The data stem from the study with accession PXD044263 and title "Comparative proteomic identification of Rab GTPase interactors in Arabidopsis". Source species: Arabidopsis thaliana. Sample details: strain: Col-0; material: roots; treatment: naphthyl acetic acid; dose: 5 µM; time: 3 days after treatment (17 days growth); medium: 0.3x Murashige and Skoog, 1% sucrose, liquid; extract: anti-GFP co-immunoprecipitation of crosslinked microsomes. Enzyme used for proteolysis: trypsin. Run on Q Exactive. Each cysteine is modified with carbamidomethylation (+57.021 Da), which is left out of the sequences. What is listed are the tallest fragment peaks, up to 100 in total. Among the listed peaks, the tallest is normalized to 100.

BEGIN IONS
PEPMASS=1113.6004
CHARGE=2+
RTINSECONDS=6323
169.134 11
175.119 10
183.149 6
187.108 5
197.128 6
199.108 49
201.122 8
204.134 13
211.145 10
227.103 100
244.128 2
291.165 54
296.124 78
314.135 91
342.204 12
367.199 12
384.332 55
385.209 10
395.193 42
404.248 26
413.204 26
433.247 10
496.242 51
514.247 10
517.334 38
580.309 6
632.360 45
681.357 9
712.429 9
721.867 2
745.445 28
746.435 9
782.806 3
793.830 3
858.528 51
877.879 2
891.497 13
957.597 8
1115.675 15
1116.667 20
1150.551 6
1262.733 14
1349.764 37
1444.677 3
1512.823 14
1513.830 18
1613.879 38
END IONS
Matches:
1. VTPESVTYSFGTVLLDLLSGK, probability 0.98
Molecular formula: C102H164N22O33; Error: +1.4 ppm; Intensity explained: 76%; Bond coverage: 15 of 20; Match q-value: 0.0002
Peaks accounted for:
y2-17 187.11
TP internal 199.11
b2 201.12
y2 204.13
PE internal 227.10
y3 291.17
PES-18 internal 296.12
PES internal 314.14
LLD internal 342.20
y4 404.25
PESV internal 413.20
b5-18 496.24
b5 514.25
y5 517.33
y6 632.36
y7 745.45
y8 858.53
y9 957.60
y11 1115.68
y12 1262.73
y13 1349.76
y14 1512.82
y14 iso1 1513.83
y15 1613.88